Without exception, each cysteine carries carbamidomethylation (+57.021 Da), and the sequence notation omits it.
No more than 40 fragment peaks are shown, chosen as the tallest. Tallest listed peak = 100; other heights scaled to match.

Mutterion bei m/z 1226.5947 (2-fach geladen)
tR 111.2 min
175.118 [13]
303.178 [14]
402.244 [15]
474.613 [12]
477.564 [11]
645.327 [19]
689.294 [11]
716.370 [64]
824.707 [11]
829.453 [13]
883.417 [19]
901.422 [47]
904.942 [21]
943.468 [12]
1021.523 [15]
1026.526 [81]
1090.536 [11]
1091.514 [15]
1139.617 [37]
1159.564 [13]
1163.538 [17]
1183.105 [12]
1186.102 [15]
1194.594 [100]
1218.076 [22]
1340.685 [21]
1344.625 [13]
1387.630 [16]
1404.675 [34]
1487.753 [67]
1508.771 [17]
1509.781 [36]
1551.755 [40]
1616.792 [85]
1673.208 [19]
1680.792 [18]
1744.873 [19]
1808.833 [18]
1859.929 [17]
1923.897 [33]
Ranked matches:
1. GTLGEADKEFNSIM(ox)NLANEVQR: 0.99
Chemical formula: C102H166N30O38S | Bond coverage: 12 of 21 | Protein: F-actin cross-linking protein (MEDL_7186, A0A8S3Q5J1) | Neutral mass: 2451.175 Da | Stretches of unproven order: G1-A6, N11-I13, M14-N15, N18-E19
Peak identities: y1 = 175.118; y2 = 303.178; y3 = 402.244; y5 = 645.327; y6 = 716.370; y7 = 829.453; b9-H2O = 883.417; b9 = 901.422; y15++ = 904.942; y9-CH4SO = 1026.526; y9 = 1090.536; y10-CH4SO = 1139.617; p-CH4SO++ = 1194.594; p-NH3++ = 1218.076; y12-CH4SO = 1340.685; b13-H2O = 1344.625; y12 = 1404.675; y13-CH4SO = 1487.753; y13 = 1551.755; y14-CH4SO = 1616.792; y14 = 1680.792; y16 = 1923.897

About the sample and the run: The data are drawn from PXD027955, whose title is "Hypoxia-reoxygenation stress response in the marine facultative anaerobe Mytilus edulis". Sampled organism(s): Mytilus edulis. The sample: material: digestive gland mitochondria; extract: phosphoprotein enrichment; treatment: hypoxia-reoxygenation (10 min anoxia, 15 min reoxygenation). Proteins were subjected to digestion with trypsin. Measurements were performed with Q Exactive as the instrument.